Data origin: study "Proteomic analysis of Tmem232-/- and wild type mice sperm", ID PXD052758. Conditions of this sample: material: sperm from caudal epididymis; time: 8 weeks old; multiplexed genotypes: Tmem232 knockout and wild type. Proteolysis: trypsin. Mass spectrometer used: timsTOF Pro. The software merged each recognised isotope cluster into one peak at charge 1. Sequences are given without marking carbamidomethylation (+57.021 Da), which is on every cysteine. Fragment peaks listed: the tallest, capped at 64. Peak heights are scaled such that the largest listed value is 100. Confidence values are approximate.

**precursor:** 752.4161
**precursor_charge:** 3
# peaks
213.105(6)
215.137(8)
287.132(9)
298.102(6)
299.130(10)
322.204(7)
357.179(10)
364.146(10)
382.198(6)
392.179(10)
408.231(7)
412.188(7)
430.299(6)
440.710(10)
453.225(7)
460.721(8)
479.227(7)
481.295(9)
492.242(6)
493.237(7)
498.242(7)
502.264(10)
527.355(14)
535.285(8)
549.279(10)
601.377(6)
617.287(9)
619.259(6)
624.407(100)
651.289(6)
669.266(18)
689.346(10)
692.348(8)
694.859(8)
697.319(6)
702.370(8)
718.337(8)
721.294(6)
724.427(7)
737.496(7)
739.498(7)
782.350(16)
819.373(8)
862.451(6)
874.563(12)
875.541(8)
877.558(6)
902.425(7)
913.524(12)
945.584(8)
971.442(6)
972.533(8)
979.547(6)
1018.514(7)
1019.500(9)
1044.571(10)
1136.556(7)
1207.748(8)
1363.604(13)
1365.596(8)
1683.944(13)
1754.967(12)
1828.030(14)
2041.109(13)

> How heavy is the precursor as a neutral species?
Neutral mass = 3 × (m/z − 1.00728) = 2254.226 Da.

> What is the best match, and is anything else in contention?
TISQAAYEVSFLAHIPPLGLK
Match confidence: near certain

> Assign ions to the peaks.
215.14  b2
287.13  int(SQA)
392.18  int(YEV)
430.30  y4
527.36  y5
624.41  y6
718.34  b7-17
737.50  y7
874.56  y8
913.52  y17(2+)
945.58  y9
1683.94  y15
1754.97  y16
2041.11  y19